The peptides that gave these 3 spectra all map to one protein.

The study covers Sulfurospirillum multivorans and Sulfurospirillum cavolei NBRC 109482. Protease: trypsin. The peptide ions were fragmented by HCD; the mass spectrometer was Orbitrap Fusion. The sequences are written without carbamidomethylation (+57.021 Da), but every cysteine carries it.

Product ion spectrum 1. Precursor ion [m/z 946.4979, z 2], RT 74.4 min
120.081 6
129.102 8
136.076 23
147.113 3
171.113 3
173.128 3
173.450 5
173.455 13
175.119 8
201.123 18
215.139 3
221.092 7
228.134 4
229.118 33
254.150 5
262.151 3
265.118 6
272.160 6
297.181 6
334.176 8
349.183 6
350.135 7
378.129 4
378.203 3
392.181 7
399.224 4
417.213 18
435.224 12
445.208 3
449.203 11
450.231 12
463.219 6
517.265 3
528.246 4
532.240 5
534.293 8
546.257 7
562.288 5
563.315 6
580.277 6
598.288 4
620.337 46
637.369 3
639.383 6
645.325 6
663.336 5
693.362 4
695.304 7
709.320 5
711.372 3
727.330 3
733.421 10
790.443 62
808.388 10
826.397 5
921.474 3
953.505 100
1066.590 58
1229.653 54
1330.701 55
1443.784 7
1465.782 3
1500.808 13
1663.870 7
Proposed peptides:
1. VEYGLTYIYGIGLTSSR - very strong, 99%
Fragment annotation:
120.081 6 ?
129.102 8 ?
136.076 23 immonium Y
147.113 3 ?
171.113 3 GL internal
173.128 3 ?
173.450 5 ?
173.455 13 ?
175.119 8 y1
201.123 18 a2
215.139 3 LT internal
221.092 7 YG internal
228.134 4 GIG internal
229.118 33 b2
254.150 5 GLT-H2O internal
262.151 3 y2
265.118 6 TY internal
272.160 6 GLT internal
297.181 6 ?
334.176 8 YGL internal
349.183 6 y3
350.135 7 EYG internal
378.129 4 ?
378.203 3 LTY internal
392.181 7 b3
399.224 4 ?
417.213 18 ?
435.224 12 YGLT internal
445.208 3 ?
449.203 11 b4
450.231 12 y4
463.219 6 EYGL internal
517.265 3 ?
528.246 4 ?
532.240 5 ?
534.293 8 a5
546.257 7 ?
562.288 5 b5
563.315 6 y5
580.277 6 ?
598.288 4 ?
620.337 46 y6
637.369 3 ?
639.383 6 ?
645.325 6 b6-H2O
663.336 5 b6
693.362 4 ?
695.304 7 ?
709.320 5 ?
711.372 3 ?
727.330 3 ?
733.421 10 y7
790.443 62 y8
808.388 10 b7-H2O
826.397 5 b7
921.474 3 b8-H2O
953.505 100 y9
1066.590 58 y10
1229.653 54 y11
1330.701 55 y12
1443.784 7 y13
1465.782 3 ?
1500.808 13 y14
1663.870 7 y15

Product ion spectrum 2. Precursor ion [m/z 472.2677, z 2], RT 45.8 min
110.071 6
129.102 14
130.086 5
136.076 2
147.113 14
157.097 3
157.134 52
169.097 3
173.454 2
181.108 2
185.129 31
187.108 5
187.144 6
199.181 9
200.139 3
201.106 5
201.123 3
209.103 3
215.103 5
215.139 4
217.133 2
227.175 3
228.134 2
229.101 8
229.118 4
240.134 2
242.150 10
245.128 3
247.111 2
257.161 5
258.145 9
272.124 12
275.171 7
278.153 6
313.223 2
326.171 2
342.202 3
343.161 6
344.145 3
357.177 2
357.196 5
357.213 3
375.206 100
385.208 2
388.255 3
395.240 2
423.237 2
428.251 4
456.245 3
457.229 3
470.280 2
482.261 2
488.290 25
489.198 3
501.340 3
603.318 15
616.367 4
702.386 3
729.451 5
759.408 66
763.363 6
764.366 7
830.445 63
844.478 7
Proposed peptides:
1. IAGVDLPMK - very strong, 99%
Fragment annotation:
110.071 6 ?
129.102 14 y1-H2O
130.086 5 y1-NH3
136.076 2 ?
147.113 14 y1
157.097 3 GV internal
157.134 52 a2
169.097 3 ?
173.454 2 ?
181.108 2 ?
185.129 31 b2
187.108 5 VD-CO internal
187.144 6 ?
199.181 9 ?
200.139 3 ?
201.106 5 PM-CO internal
201.123 3 DL-CO internal
209.103 3 ?
215.103 5 VD internal
215.139 4 ?
217.133 2 ?
227.175 3 ?
228.134 2 AGV internal
229.101 8 PM internal
229.118 4 DL internal
240.134 2 ?
242.150 10 b3
245.128 3 ?
247.111 2 ?
257.161 5 ?
258.145 9 ?
272.124 12 GVD internal
275.171 7 ?
278.153 6 y2
313.223 2 ?
326.171 2 DLP internal
342.202 3 ?
343.161 6 AGVD internal
344.145 3 ?
357.177 2 ?
357.196 5 y3-H2O
357.213 3 ?
375.206 100 y3
385.208 2 GVDL internal
388.255 3 ?
395.240 2 ?
423.237 2 ?
428.251 4 a5
456.245 3 b5
457.229 3 ?
470.280 2 y4-H2O
482.261 2 ?
488.290 25 y4
489.198 3 ?
501.340 3 ?
603.318 15 y5
616.367 4 ?
702.386 3 y6
729.451 5 ?
759.408 66 y7
763.363 6 ?
764.366 7 ?
830.445 63 y8
844.478 7 ?

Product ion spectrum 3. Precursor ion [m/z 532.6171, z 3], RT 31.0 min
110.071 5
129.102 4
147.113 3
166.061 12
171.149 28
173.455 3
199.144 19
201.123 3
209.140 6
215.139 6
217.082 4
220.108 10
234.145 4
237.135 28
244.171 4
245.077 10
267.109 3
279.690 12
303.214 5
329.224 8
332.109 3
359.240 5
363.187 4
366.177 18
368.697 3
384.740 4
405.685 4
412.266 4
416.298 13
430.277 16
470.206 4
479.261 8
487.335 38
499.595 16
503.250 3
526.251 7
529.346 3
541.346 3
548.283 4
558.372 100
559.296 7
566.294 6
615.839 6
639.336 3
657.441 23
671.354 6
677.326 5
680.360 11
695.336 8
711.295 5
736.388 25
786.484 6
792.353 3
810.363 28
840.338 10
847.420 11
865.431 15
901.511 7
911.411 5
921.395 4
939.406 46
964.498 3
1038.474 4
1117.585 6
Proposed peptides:
1. VHELSEDEVAAIRK - very strong, 99%
Fragment annotation:
110.071 5 immonium H
129.102 4 y1-H2O
147.113 3 y1
166.061 12 ?
171.149 28 ?
173.455 3 ?
199.144 19 ?
201.123 3 LS internal
209.140 6 a2
215.139 6 ?
217.082 4 SE internal
220.108 10 ?
234.145 4 ?
237.135 28 b2
244.171 4 y4 2+
245.077 10 ED internal
267.109 3 HE internal
279.690 12 y5 2+
303.214 5 y2
329.224 8 y6 2+
332.109 3 SED internal
359.240 5 ?
363.187 4 ?
366.177 18 b3
368.697 3 ?
384.740 4 y7-H2O 2+
405.685 4 b7 2+
412.266 4 AAIR internal
416.298 13 y3
430.277 16 ?
470.206 4 b8 2+
479.261 8 b4
487.335 38 y4
499.595 16 y13 3+
503.250 3 ?
526.251 7 ?
529.346 3 ?
541.346 3 y5-NH3
548.283 4 b5-H2O
558.372 100 y5
559.296 7 y10 2+
566.294 6 b5
615.839 6 y11 2+
639.336 3 ?
657.441 23 y6
671.354 6 y12-H2O 2+
677.326 5 b6-H2O
680.360 11 y12 2+
695.336 8 b6
711.295 5 ?
736.388 25 ?
786.484 6 y7
792.353 3 b7-H2O
810.363 28 b7
840.338 10 ?
847.420 11 ?
865.431 15 ?
901.511 7 y8
911.411 5 a8
921.395 4 b8-H2O
939.406 46 b8
964.498 3 ?
1038.474 4 b9
1117.585 6 y10
Likely co-fragmented peptide: VVEPLYESK/2 at m/z 532.29, with b2 199.144, y2 234.145, y3 363.187, y4 526.251, y5 639.336, y6 736.388, y7 865.431, y8 964.498

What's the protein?
Small ribosomal subunit protein uS13 (rpsM, A0AA86AQA8, Sulfurospirillum multivorans).

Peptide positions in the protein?
IAGVDLPMK (4-12), VEYGLTYIYGIGLTSSR (15-31), VHELSEDEVAAIRK (45-58).

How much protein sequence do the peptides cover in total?
Covered: 40 of 122 residues = 33%.